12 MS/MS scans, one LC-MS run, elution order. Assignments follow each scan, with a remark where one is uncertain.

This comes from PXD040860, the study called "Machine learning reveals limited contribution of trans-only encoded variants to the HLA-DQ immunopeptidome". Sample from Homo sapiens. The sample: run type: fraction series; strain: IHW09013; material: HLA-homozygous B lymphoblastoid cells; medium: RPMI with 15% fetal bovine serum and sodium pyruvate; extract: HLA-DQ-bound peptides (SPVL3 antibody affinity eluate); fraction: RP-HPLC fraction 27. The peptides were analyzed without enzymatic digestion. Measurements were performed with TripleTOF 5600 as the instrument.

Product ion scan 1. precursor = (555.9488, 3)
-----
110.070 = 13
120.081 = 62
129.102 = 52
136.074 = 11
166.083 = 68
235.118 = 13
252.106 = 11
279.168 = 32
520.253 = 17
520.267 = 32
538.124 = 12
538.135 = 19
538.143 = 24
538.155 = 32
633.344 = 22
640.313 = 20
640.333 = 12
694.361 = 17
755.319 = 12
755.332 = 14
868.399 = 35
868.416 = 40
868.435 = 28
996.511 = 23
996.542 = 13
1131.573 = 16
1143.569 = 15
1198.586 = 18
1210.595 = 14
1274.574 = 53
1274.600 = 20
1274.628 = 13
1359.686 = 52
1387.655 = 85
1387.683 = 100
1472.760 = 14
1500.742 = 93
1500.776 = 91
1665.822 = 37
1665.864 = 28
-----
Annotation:
m/z 166.083: y1
m/z 279.168: y2
m/z 755.332: b6
m/z 868.416: b7
m/z 996.511: b8
m/z 1143.569: b9
m/z 1274.574: b10
m/z 1387.655: b11
m/z 694.361: b11^2
m/z 1500.742: b12
m/z 1210.595: b10-CH4SO
m/z 1359.686: a11
m/z 1472.760: a12
m/z 1665.822: precursor
m/z 235.118: int. PH
m/z 252.106: int. HN
m/z 520.267: int. IKM[Oxidation]M
m/z 110.070: Imm-H
m/z 120.081: Imm-F
Potential peptides:
1. MPHNQFIKM[Oxidation]MIIF (0.65)
2. MPHNQFIKMM[Oxidation]IIF (0.30)
The peaks do not settle the modification site.
Protein: Lysosomal-associated transmembrane protein 5 (LAPTM5, Q13571) | Position in protein: 179-191 | Neutral mass: 1664.825 Da

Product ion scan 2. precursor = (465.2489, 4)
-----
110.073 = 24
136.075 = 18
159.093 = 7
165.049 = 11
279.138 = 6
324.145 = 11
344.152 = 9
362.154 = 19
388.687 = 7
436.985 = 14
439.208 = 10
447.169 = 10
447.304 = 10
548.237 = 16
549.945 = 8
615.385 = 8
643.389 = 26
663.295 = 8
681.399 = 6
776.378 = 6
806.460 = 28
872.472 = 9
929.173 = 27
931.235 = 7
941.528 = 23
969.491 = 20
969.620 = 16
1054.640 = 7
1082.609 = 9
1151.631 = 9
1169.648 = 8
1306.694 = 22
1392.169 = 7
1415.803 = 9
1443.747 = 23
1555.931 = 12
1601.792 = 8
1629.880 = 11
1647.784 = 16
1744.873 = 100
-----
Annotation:
m/z 439.208: y3
m/z 663.295: y5
m/z 776.378: y6
m/z 388.687: y6^2
m/z 1647.784: y12
m/z 549.945: y12^3
m/z 1744.873: y13
m/z 1082.609: b8
m/z 362.154: int. SHH
m/z 548.237: int. SHHW
m/z 643.389: int. PLRIY
m/z 110.073: Imm-H
m/z 136.075: Imm-Y
m/z 159.093: Imm-W
Potential peptides:
1. LPLRIYYYISHHWP (0.90)
Modified residues: none | Molecular formula: C93H128N22O19 | Protein: Putative P2Y purinoceptor 10 (P2RY10, O00398) | Position in protein: 87-100 | Neutral mass: 1856.966 Da | Residues the ladder does not order: L3-Y8, S10-H11, H12-P14

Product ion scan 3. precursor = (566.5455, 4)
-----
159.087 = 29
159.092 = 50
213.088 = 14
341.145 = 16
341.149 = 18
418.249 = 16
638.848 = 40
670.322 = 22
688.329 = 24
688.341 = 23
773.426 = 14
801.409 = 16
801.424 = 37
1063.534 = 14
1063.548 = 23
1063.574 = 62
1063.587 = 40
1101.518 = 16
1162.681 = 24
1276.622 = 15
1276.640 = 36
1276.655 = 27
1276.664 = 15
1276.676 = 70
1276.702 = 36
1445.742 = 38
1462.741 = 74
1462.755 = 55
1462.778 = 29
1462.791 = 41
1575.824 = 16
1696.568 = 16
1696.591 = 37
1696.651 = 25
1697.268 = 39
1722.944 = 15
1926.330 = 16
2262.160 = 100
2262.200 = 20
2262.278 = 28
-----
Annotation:
m/z 418.249: y3
m/z 1063.574: y8
m/z 1276.676: y10
m/z 638.848: y10^2
m/z 1462.755: y11
m/z 1575.824: y12
m/z 1722.944: y13
m/z 688.329: b6
m/z 801.409: b7
m/z 1101.518: b9
m/z 1445.742: y11-NH3
m/z 670.322: b6-H2O
m/z 773.426: a7
m/z 341.145: int. PDQ
m/z 159.092: Imm-W
Potential peptides:
1. LPDQSFLWNVFQRVDKDR (0.90)
Modified residues: none | Molecular formula: C103H155N29O29 | Protein: Programmed cell death protein 6 (PDCD6, O75340) | Position in protein: 22-39 | Neutral mass: 2262.153 Da | Residues the ladder does not order: L1-S5, F11-D15, K16-R18

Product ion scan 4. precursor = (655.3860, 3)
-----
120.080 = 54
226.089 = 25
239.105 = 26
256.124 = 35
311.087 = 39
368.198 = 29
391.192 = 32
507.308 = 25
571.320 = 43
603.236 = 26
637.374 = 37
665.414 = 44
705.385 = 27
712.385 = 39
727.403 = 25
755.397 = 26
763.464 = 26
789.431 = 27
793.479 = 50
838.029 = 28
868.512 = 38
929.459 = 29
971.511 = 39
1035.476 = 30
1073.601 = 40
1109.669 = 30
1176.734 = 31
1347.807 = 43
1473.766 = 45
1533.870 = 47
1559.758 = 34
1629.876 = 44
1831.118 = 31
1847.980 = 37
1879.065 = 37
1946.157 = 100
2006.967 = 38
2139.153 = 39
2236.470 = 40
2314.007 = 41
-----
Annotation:
m/z 571.320: y5
m/z 789.431: y7
m/z 763.464: y13^2
m/z 368.198: b3
m/z 665.414: b6
m/z 793.479: b7
m/z 838.029: b15^2
m/z 1831.118: b16
m/z 868.512: y15-NH3^2
m/z 120.080: Imm-F
Potential peptides:
1. NPRALLQLLRAFPLARD (0.99)
Modified residues: none | Molecular formula: C89H150N28O22 | Protein: Beta-1,3-N-acetylglucosaminyltransferase manic fringe (MFNG, O00587) | Position in protein: 148-164 | Neutral mass: 1963.136 Da | Residues the ladder does not order: N1-R3, L8-R10, A11-F12, P13-A15

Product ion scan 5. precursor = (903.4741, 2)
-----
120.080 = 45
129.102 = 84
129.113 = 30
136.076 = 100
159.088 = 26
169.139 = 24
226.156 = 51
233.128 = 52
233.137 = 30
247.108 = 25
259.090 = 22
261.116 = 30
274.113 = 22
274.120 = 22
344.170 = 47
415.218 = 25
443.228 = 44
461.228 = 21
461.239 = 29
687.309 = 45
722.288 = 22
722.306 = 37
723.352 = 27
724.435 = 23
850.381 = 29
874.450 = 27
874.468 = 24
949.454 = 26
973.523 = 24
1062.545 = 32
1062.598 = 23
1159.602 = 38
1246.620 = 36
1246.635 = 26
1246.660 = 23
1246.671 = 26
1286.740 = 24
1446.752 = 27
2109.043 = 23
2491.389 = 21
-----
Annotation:
m/z 874.450: y8
m/z 973.523: y9
m/z 1159.602: y10
m/z 1246.635: y11
m/z 1446.752: y13
m/z 461.239: b4
m/z 259.090: y2-H2O
m/z 443.228: b4-H2O
m/z 136.076: Imm-Y
Potential peptides:
1. VPYTVSWVKLLEGGEE (0.90)
Modified residues: none | Molecular formula: C84H128N18O26 | Protein: CD83 antigen (CD83, Q01151) | Position in protein: 43-58 | Neutral mass: 1804.934 Da | Residues the ladder does not order: V1-Y3, K9-E16

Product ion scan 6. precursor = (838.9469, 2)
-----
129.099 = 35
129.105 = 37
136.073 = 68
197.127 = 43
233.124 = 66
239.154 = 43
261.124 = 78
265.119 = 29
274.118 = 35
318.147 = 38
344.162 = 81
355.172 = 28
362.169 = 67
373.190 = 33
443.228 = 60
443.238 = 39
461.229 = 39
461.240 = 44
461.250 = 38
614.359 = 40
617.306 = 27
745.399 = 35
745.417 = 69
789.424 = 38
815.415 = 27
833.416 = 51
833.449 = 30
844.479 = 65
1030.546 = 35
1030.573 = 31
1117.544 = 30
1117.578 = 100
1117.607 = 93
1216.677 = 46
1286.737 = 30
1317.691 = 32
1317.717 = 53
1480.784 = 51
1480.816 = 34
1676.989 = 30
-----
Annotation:
m/z 617.306: y6
m/z 745.417: y7
m/z 844.479: y8
m/z 1030.546: y9
m/z 1117.578: y10
m/z 1216.677: y11
m/z 1317.717: y12
m/z 1480.784: y13
m/z 789.424: y14^2
m/z 197.127: b2
m/z 461.240: b4
m/z 833.416: b7
m/z 1286.737: b11
m/z 443.228: b4-H2O
m/z 815.415: b7-H2O
m/z 233.124: int. PY-CO
m/z 261.124: int. PY
m/z 265.119: int. YT
m/z 274.118: int. SW
m/z 344.162: int. PYT-H2O
m/z 355.172: int. VSW-H2O
m/z 362.169: int. PYT
m/z 373.190: int. VSW
m/z 136.073: Imm-Y
Potential peptides:
1. VPYTVSWVKLLEGGE (0.99)
Modified residues: none | Molecular formula: C79H121N17O23 | Protein: CD83 antigen (CD83, Q01151) | Position in protein: 43-57 | Neutral mass: 1675.879 Da | Residues the ladder does not order: E12-E15

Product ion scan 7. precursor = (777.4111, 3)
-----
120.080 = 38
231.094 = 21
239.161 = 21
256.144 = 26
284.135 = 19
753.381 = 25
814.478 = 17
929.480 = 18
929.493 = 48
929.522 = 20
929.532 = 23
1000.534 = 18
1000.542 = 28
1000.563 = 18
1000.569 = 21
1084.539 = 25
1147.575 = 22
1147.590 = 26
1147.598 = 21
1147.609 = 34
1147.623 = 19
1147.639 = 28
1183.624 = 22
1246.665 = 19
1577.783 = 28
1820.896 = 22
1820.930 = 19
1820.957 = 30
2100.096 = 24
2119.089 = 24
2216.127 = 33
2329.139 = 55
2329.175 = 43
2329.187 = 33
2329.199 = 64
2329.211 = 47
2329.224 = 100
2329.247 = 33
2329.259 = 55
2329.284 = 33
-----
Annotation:
m/z 231.094: y2
m/z 814.478: y7
m/z 929.493: y8
m/z 1000.542: y9
m/z 1147.609: y10
m/z 1246.665: y11
m/z 1577.783: y14
m/z 1820.930: y16
m/z 753.381: b6
m/z 1084.539: b9
m/z 1183.624: b10
m/z 2100.096: b18
m/z 120.080: Imm-F
Potential peptides:
1. IPWLNEPSFVFADVIRKSPD (0.90)
Modified residues: none | Molecular formula: C110H164N26O30 | Protein: Semaphorin-4D (SEMA4D, Q92854) | Position in protein: 203-222 | Neutral mass: 2329.211 Da | Residues the ladder does not order: I1-L4, N5-E6, P7-F9, V14-S18, P19-D20

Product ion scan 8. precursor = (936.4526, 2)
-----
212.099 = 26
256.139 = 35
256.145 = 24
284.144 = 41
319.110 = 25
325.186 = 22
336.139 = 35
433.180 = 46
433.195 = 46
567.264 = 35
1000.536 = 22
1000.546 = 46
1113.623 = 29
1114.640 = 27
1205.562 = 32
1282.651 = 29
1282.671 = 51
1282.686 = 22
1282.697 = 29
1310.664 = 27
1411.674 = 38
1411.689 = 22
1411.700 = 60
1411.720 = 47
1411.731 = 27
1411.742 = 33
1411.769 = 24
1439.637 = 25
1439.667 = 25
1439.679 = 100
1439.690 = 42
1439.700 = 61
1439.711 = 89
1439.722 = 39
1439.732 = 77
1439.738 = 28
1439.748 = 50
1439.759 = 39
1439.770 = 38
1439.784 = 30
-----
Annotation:
m/z 336.139: y2
m/z 433.195: y3
m/z 212.099: b2
m/z 325.186: b3
m/z 1310.664: b11
m/z 1439.711: b12
m/z 1282.671: a11
m/z 1411.720: a12
Potential peptides:
1. PNILGRTWEGWEPWM (0.90)
Modified residues: none | Molecular formula: C88H122N22O22S | Protein: DNA-dependent protein kinase catalytic subunit (PRKDC, P78527) | Position in protein: 4114-4128 | Neutral mass: 1870.891 Da | Residues the ladder does not order: P1-N2, L4-W11, W14-M15

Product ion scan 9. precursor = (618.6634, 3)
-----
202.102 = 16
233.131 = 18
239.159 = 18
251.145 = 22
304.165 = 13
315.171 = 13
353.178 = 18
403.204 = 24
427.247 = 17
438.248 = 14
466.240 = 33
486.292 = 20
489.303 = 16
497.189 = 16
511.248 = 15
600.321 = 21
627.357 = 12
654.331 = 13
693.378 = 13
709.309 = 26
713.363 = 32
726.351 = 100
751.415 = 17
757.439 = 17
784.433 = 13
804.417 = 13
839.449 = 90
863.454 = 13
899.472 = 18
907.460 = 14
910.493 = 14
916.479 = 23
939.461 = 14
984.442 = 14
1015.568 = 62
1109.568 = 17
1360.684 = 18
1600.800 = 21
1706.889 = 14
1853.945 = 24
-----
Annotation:
m/z 511.248: y4
m/z 726.351: y6
m/z 839.449: y7
m/z 1706.889: y16
m/z 304.165: b3
m/z 916.479: b9
m/z 1015.568: b10
m/z 709.309: y6-NH3
m/z 600.321: b6-H2O
m/z 784.433: b8-H2O
m/z 899.472: b9-NH3
m/z 251.145: int. HL
m/z 315.171: int. LNS
m/z 466.240: int. LSQH
Potential peptides:
1. FGVLNSLANVLSQHLNQ (0.90)
Modified residues: none | Molecular formula: C82H132N24O25 | Protein: HLA class II histocompatibility antigen, DM beta chain (HLA-DMB, P28068) | Position in protein: 66-82 | Neutral mass: 1852.968 Da | Residues the ladder does not order: G2-V3, L4-N9, S12-Q13, H14-Q17

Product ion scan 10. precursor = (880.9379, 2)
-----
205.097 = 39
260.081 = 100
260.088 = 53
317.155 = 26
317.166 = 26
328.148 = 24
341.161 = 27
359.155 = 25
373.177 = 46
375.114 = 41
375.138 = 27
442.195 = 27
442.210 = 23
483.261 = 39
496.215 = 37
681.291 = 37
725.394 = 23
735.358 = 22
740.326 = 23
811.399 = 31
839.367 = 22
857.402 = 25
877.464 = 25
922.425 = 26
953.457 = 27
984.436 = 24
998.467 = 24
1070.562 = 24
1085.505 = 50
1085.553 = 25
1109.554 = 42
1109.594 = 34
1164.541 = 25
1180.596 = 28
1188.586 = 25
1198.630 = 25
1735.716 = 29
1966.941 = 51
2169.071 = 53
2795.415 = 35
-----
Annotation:
m/z 205.097: y1
m/z 1188.586: y12
m/z 1085.553: b11
m/z 1198.630: b12
m/z 341.161: b3-H2O
m/z 442.210: b4-H2O
m/z 811.399: b8-H2O
m/z 1180.596: b12-H2O
Potential peptides:
1. ATWTIQGAANALSGDVW (0.90)
Modified residues: none | Molecular formula: C79H117N21O25 | Protein: Transferrin receptor protein 1 (TFRC, P02786) | Position in protein: 738-754 | Neutral mass: 1759.861 Da | Residues the ladder does not order: A1-I5, Q6-A11, S13-V16

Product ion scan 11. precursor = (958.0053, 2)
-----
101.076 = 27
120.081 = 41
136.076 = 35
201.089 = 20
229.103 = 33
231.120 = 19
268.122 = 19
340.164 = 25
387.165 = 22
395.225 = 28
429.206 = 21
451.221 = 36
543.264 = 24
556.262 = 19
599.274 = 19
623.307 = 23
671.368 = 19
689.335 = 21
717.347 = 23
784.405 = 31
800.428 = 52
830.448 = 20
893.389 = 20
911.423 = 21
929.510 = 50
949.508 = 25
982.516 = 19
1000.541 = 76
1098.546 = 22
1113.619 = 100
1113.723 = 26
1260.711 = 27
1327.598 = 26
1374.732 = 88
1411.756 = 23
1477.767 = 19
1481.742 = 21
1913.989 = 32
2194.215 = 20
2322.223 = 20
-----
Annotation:
m/z 717.347: y7
m/z 830.448: y8
m/z 929.510: y9
m/z 1000.541: y10
m/z 1113.619: y11
m/z 1260.711: y12
m/z 1374.732: y13
m/z 800.428: y15^2
m/z 1411.756: b13
m/z 982.516: y10-H2O
m/z 949.508: precursor-NH3^2
m/z 201.089: int. AE
m/z 340.164: int. PQN
m/z 120.081: Imm-F
Potential peptides:
1. DVTPQNFLAVLRGDAEAV (0.99)
Modified residues: none | Molecular formula: C84H135N23O28 | Protein: Legumain (LGMN, Q99538) | Position in protein: 107-124 | Neutral mass: 1913.996 Da | Residues the ladder does not order: D1-T3, P4-Q5, R12-G13, D14-V18

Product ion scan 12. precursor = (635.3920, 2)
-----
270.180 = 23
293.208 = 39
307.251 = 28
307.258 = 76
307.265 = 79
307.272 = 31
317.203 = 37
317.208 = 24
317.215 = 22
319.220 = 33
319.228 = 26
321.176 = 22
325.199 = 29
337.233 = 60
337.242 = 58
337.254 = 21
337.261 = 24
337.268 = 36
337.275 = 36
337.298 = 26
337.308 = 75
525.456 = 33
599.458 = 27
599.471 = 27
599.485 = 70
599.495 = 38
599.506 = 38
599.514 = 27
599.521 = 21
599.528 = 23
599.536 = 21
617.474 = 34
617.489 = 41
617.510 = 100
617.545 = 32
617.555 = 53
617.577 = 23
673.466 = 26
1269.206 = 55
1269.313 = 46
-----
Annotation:
m/z 270.180: b3
Potential peptides:
1. GLVLLGSVVSGAVV (0.60)
Neutral mass: 1268.769 Da